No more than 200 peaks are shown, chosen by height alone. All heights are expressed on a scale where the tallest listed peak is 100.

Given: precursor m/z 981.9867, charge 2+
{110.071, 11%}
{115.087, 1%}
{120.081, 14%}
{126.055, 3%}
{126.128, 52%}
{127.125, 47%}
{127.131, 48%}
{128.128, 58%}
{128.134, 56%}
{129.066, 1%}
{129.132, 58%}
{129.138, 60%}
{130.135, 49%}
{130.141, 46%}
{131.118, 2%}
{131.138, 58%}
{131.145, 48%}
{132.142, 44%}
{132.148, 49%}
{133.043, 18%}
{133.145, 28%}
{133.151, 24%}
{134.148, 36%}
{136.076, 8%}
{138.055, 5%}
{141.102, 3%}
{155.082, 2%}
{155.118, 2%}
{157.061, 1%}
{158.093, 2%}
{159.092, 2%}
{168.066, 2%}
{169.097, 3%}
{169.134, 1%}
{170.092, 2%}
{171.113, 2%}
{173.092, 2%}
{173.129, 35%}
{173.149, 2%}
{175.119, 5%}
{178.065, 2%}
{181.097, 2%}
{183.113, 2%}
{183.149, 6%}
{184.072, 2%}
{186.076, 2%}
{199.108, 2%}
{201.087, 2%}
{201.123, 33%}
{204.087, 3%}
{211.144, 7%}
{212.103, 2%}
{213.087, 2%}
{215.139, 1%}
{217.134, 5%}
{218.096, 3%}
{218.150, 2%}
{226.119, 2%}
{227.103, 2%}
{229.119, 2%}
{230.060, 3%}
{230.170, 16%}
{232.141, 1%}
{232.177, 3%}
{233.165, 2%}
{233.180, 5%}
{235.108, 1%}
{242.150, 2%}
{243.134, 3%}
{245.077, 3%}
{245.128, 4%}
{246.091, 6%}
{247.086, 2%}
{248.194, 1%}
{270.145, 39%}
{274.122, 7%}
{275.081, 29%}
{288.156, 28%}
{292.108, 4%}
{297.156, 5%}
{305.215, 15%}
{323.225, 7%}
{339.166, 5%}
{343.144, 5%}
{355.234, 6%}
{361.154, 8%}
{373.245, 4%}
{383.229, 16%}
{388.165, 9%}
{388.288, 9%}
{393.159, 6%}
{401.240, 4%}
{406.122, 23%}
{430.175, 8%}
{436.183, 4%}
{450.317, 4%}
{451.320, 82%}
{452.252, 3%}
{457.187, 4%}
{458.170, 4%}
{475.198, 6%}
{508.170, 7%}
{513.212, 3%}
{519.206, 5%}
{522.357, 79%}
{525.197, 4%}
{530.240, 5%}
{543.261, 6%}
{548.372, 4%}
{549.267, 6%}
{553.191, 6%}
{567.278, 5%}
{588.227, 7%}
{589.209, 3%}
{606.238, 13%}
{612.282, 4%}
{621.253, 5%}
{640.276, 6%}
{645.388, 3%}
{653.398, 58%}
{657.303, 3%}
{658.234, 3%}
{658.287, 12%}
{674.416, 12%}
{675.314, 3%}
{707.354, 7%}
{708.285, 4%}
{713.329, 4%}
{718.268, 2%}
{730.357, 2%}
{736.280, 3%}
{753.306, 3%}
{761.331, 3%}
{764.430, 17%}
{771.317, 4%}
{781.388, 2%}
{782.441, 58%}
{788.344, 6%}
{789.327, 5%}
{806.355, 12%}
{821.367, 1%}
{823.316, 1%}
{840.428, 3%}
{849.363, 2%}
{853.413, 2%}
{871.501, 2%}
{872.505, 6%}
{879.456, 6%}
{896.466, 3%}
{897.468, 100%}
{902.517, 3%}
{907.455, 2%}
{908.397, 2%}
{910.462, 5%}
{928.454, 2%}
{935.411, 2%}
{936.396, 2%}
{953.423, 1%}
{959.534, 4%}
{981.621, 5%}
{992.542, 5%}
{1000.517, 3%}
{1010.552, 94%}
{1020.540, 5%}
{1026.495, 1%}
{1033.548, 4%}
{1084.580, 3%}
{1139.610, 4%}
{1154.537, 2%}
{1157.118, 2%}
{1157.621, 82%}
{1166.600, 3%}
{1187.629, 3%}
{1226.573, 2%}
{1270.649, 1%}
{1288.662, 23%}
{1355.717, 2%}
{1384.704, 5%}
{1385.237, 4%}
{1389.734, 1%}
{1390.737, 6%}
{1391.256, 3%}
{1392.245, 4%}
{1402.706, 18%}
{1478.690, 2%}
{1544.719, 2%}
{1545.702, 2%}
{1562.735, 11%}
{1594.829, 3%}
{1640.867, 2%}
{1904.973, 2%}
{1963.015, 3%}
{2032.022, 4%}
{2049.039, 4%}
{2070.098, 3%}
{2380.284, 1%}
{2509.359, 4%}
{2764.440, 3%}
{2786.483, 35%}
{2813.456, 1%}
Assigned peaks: 451.320: y(1) | 522.357: y(2) | 653.398: y(3) | 782.441: y(4) | 897.468: y(5) | 1010.552: y(6) | 1157.621: y(7) | 1288.662: y(8) | 1402.706: y(9) | 1562.735: y(10) | 201.123: b(2) | 288.156: b(3) | 401.240: b(4) | 675.314: b(6) | 806.355: b(7) | 953.423: b(8) | 764.430: y(4)-H2O | 879.456: y(5)-H2O | 992.542: y(6)-H2O | 1139.610: y(7)-H2O | 1270.649: y(8)-H2O | 1384.704: y(9)-H2O | 1544.719: y(10)-H2O | 1545.702: y(10)-NH3 | 183.113: b(2)-H2O | 270.145: b(3)-H2O | 383.229: b(4)-H2O | 543.261: b(5)-H2O | 657.303: b(6)-H2O | 658.287: b(6)-NH3 | 788.344: b(7)-H2O | 789.327: b(7)-NH3 | 935.411: b(8)-H2O | 936.396: b(8)-NH3 | 173.129: a(2) | 373.245: a(4) | 218.096: internal-NM-CO | 229.119: internal-LD | 245.077: internal-DE | 246.091: internal-NM | 247.086: internal-C[+57.0215]N-CO | 274.122: internal-LC[+57.0215] | 275.081: internal-C[+57.0215]N | 343.144: internal-SLC[+57.0215]-H2O | 361.154: internal-SLC[+57.0215] | 388.165: internal-LC[+57.0215]N | 393.159: internal-NMF | 406.122: internal-C[+57.0215]NM | 475.198: internal-SLC[+57.0215]N | 519.206: internal-LC[+57.0215]NM | 553.191: internal-C[+57.0215]NMF | 120.081: imm. F | 133.043: imm. C(cam) | 305.215: cleaved tag | 126.128: tag reporter | 127.125: tag reporter | 127.131: tag reporter | 128.128: tag reporter | 128.134: tag reporter | 129.132: tag reporter | 129.138: tag reporter | 130.135: tag reporter | 130.141: tag reporter | 131.138: tag reporter | 131.145: tag reporter | 132.142: tag reporter | 132.148: tag reporter | 133.145: tag reporter | 133.151: tag reporter | 134.148: tag reporter
Rank 1: SLSLC[+57.0215]NMFLDEMAK[+304.2071] 99%
Elemental formula: C78[13C]7H140N18[15N]2O26S3 | Precursor error: +0.2 ppm | Intensity explained: 78% | Cleavages seen: 12 of 13 | From protein: Nck-associated protein 1 (Nckap1, P55161) | Residues: 595-608

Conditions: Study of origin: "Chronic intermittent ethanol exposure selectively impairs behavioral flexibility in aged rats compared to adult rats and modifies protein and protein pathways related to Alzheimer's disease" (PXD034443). Sample from Rattus norvegicus. Sample conditions: material: hippocampus; time: young adult (8 weeks old at start); tmt mix: ethanol gavage and water gavage rats; fraction: 1. Digestion: trypsin. Measured on Q Exactive HF.